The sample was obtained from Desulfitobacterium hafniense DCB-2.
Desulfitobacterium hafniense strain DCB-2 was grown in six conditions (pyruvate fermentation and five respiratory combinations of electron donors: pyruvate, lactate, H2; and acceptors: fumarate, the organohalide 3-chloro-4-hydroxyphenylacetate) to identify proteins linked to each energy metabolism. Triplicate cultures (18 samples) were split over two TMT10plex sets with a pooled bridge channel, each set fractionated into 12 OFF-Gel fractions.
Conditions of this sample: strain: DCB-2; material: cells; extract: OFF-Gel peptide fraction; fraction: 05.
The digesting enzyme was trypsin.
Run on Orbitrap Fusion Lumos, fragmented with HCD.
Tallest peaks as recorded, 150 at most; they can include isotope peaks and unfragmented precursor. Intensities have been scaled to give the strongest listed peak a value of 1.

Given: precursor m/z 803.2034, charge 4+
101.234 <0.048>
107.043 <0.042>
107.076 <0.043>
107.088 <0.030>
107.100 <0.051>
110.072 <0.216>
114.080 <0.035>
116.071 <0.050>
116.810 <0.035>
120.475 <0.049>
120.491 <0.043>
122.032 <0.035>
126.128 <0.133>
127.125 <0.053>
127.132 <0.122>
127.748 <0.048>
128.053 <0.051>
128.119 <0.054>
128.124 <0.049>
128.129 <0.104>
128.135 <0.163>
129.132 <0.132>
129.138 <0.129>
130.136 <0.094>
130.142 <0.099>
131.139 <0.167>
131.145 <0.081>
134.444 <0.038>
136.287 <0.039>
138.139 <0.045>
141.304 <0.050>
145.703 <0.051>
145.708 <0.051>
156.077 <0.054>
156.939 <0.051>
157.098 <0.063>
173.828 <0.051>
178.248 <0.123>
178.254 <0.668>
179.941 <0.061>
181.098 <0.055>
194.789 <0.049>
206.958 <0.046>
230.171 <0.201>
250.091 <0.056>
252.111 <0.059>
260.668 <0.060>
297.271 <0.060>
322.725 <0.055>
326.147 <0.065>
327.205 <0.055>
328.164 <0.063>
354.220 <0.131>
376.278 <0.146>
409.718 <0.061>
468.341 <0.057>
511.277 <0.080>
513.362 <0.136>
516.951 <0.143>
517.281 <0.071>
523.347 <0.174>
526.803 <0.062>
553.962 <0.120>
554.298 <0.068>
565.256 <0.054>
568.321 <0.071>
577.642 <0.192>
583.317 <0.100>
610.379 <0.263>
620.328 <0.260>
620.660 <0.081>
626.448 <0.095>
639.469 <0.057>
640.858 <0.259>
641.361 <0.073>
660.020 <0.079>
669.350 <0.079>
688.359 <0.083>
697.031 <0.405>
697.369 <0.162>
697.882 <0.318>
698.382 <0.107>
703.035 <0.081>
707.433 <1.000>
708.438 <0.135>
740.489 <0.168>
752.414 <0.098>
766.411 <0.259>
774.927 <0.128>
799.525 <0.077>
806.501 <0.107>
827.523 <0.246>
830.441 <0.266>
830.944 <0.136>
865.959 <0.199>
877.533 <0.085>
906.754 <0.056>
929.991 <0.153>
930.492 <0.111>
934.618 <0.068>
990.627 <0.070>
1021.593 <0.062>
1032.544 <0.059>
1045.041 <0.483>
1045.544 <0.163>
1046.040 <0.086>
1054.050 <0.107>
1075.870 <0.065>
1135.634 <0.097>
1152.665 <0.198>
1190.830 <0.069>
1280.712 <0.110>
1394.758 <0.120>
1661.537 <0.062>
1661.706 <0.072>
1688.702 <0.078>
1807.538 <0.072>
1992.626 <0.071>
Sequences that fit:
1) (tmt)-IRPTPEELDNHQAQFTIIAVPSFK(tmt) (prob. 99%)
PTMs: a TMT 6/10/11-plex tag on the N-terminus and a TMT 6/10/11-plex tag on K24 | Precursor mass error: +6.1 ppm | Share of listed intensity explained: 58% | Cleavages seen: 16 of 23 | Protein match: Phosphoenolpyruvate carboxykinase (ATP) (pckA, B8FZX0) | Neutral mass: 3208.784 Da | Order not fixed by the main ion series: I1-E7, L8-D9
Ion assignments:
ion	m/z
y1	376.278
y2	523.347
y3	610.379
y4	707.433
y4++	354.220
y5	806.501
y6	877.533
y7	990.627
b7++	526.803
b9	1280.712
b9++	640.858
b10	1394.758
b10++	697.882
b11++	766.411
b11+++	511.277
b12++	830.441
b12+++	553.962
b13++	865.959
b13+++	577.642
b14++	929.991
b14+++	620.328
b15+++	669.350
b16++	1054.050
b16+++	703.035
b16-H2O++	1045.041
int NH	252.111
int QAQ	328.164
immonium H	110.072
whole tag	230.171
reporter	126.128
reporter	127.125
reporter	127.132
reporter	128.124
reporter	128.129
reporter	128.135
reporter	129.132
reporter	129.138
reporter	130.136
reporter	130.142
reporter	131.139
reporter	131.145
b12+++ 13C	554.298
b14+++ 13C	620.660
b9++ 13C	641.361
b10++ 13C	698.382
y4 13C	708.438
b12++ 13C	830.944
b14++ 13C	930.492
b16-H2O++ 13C	1045.544
b16-H2O++ 13C2	1046.040